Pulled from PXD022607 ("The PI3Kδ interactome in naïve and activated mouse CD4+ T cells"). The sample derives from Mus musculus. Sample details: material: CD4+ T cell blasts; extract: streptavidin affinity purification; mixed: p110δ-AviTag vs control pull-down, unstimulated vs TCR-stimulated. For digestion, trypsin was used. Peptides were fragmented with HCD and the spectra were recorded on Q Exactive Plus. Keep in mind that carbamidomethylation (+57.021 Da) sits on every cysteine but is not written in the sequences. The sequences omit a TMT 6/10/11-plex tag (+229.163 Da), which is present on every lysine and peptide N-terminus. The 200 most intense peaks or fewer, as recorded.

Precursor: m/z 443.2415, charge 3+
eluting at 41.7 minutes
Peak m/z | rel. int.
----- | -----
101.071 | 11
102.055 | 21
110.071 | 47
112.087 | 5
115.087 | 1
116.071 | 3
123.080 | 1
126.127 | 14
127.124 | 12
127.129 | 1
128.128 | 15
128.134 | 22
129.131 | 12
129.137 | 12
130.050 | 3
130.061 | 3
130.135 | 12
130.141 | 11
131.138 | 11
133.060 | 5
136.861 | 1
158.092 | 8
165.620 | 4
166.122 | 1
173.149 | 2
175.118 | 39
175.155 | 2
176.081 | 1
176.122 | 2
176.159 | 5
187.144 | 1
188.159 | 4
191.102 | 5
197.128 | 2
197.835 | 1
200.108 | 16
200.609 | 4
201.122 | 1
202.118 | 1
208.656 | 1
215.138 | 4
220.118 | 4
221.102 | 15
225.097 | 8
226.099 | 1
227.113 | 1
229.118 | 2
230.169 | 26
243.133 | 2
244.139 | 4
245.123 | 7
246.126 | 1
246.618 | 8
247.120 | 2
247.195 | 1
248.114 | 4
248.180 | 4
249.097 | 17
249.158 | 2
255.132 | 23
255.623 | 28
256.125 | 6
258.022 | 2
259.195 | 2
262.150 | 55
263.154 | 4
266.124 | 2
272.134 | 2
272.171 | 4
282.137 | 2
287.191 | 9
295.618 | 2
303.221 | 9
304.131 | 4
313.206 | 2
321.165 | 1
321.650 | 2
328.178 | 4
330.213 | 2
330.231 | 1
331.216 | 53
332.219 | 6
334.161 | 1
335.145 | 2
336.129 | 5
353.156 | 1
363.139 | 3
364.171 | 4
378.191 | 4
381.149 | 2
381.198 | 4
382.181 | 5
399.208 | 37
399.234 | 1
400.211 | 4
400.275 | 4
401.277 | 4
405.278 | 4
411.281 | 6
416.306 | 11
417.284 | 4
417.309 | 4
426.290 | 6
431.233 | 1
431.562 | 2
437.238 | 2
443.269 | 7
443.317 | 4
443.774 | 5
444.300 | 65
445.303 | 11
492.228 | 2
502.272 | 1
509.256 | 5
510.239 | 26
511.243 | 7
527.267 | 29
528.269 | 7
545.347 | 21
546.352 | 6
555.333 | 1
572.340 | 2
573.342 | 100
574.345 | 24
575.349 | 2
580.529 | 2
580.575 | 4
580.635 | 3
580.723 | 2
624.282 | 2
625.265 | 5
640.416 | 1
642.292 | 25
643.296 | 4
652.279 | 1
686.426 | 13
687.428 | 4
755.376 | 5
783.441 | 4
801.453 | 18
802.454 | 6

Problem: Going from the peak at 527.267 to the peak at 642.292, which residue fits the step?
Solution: They sit 115.025 apart, and that matches asparagine (N) with deamidation (residue mass 115.027).

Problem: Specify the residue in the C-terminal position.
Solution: Arginine, written R.

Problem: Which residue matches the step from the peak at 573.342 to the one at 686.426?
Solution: That is a gap of 113.084, so it matches leucine or isoleucine (L/I) (residue mass 113.084).

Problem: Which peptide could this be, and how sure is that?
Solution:
1. TLELN(deam)QHSR 99%

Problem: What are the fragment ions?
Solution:
101.071	Imm-Q
102.055	Imm-E
110.071	Imm-H
112.087	Imm-R-17
126.127	tag reporter
127.124	tag reporter
127.129	tag reporter
128.128	tag reporter
128.134	tag reporter
129.131	tag reporter
129.137	tag reporter
130.135	tag reporter
130.141	tag reporter
131.138	tag reporter
158.092	y1-17
175.118	y1
176.122	y1 13C
191.102	y3-18(2+)
200.108	y3(2+)
200.609	y3(2+) 13C
201.122	internal LN(deam)-28
215.138	internal LE-28
225.097	internal HS
226.099	internal HS 13C
229.118	internal LN(deam)
230.169	intact tag
243.133	internal LE
244.139	y2-18
245.123	y2-17
246.126	y2-17 13C
255.132	y4-18(2+)
255.623	y4-17(2+)
256.125	y4-17(2+) 13C
262.150	y2
263.154	y2 13C
266.124	internal QH
303.221	a1
321.650	y5(2+)
331.216	b1
332.219	b1 13C
335.145	internal QHS-18
353.156	internal QHS
378.191	y6(2+)
381.149	internal N(deam)QH
381.198	y3-18
382.181	y3-17
399.208	y3
400.211	y3 13C
416.306	a2
417.309	a2 13C
426.290	b2-18
437.238	p-18(3+)
509.256	y4-18
510.239	y4-17
511.243	y4-17 13C
527.267	y4
528.269	y4 13C
545.347	a3
546.352	a3 13C
555.333	b3-18
573.342	b3
574.345	b3 13C
575.349	b3 13C2
624.282	y5-18
625.265	y5-17
642.292	y5
643.296	y5 13C
686.426	b4
687.428	b4 13C
755.376	y6
783.441	b5-18
801.453	b5
802.454	b5 13C

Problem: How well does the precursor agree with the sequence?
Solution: The error is -5.1 ppm relative to the theoretical m/z of 443.2438.

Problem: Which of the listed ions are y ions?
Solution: y1, y2, y3, y4, y5 and y6.